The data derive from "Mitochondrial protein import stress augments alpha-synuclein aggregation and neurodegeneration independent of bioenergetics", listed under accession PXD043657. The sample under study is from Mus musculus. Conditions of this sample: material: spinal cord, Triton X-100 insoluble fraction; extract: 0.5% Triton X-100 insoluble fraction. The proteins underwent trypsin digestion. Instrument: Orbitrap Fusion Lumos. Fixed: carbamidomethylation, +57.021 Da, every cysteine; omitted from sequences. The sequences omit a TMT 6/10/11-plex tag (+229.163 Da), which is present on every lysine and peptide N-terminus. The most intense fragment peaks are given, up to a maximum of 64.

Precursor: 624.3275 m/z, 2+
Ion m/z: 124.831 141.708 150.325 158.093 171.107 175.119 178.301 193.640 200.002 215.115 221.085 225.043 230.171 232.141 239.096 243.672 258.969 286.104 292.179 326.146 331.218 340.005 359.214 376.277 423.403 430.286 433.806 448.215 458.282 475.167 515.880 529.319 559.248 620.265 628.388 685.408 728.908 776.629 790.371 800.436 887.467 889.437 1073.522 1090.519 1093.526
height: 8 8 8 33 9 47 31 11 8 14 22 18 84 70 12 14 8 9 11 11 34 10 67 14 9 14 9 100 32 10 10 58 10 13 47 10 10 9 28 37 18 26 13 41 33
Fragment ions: 175.119 is y(1)+ +R; 232.141 is y(2)+ +G; 448.215 is y(4)+ +SE; 620.265 is y(6)+ +GD; 790.371 is y(8)+ +AV; 889.437 is y(9)+ +V; 359.214 is b(1)+ +E; 458.282 is b(2)+ +V; 529.319 is b(3)+ +A; 628.388 is b(4)+ +V; 685.408 is b(5)+ +G; 800.436 is b(6)+ +D; 887.467 is b(7)+ +S; 158.093 is y(1)-NH3+; 215.115 is y(2)-NH3+; 331.218 is a(1)+; 430.286 is a(2)+; 230.171 is intact tag
ID: EVAVGDSEGR
P(correct): 0.99
Other candidates: none in contention
PTMs: only the fixed ones; Calculated monoisotopic mass: 1246.6356 Da; Precursor error: +3.9 ppm; Share of listed intensity explained: 67%; Backbone bonds with an ion: 9 of 9; Protein's organism: Mus musculus; Measured neutral mass: 1246.640 Da; Stretches of unproven order: none